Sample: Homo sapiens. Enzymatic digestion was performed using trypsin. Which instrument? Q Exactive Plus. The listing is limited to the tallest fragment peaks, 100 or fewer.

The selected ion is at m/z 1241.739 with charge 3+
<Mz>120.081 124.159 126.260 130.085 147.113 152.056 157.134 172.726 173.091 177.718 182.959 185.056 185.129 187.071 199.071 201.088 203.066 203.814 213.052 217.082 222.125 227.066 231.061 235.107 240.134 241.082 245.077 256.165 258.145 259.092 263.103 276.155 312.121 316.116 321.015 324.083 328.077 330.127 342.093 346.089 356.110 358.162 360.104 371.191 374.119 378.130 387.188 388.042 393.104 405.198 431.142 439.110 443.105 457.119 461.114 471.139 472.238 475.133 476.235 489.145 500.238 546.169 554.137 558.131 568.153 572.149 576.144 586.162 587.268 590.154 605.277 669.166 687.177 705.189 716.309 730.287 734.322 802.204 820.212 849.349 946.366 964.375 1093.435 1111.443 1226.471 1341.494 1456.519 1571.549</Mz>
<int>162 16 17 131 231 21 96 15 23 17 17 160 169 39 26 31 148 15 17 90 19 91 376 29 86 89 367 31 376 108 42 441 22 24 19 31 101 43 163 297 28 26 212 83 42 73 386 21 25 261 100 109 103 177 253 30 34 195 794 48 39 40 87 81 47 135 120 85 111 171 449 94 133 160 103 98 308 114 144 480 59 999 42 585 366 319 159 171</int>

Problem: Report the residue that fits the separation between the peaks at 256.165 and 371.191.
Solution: The peaks are 115.026 apart, matching aspartate (D) with residue mass 115.027.

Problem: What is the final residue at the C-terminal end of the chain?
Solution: Lysine, symbol K.

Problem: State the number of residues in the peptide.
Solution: Length: 32 residues.

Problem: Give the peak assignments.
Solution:
147.113 → y1
276.155 → y2
405.198 → y3
476.235 → y4
605.277 → y5
734.322 → y6
849.349 → y7
964.375 → y8
1111.443 → y9
1226.471 → y10
1341.494 → y11
1456.519 → y12
1571.549 → y13
185.129 → b2
256.165 → b3
371.191 → b4
500.238 → b5
730.287 → b7
130.085 → y1-NH3
258.145 → y2-H2O
387.188 → y3-H2O
587.268 → y5-H2O
716.309 → y6-H2O
946.366 → y8-H2O
1093.435 → y9-H2O
157.134 → a2
472.238 → a5
173.091 → int EA-CO
187.071 → int AD
201.088 → int EA
203.066 → int DD-CO
217.082 → int DE-CO
227.066 → int DE-H2O
231.061 → int DD
235.107 → int DF-CO
241.082 → int EE-H2O
245.077 → int DE
259.092 → int EE
263.103 → int DF
312.121 → int EEA-H2O
316.116 → int ADE
330.127 → int EEA
342.093 → int DED-H2O
346.089 → int DDD
356.110 → int DEE-H2O
360.104 → int DED
374.119 → int DEE
378.130 → int DDF
431.142 → int ADED
461.114 → int DDDD
475.133 → int DEDD
489.145 → int DDEE
120.081 → imm(F)

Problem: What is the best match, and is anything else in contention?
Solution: LAADEDDDDDDEEDDDEDDDDDDFDDEEAEEK, probability 99%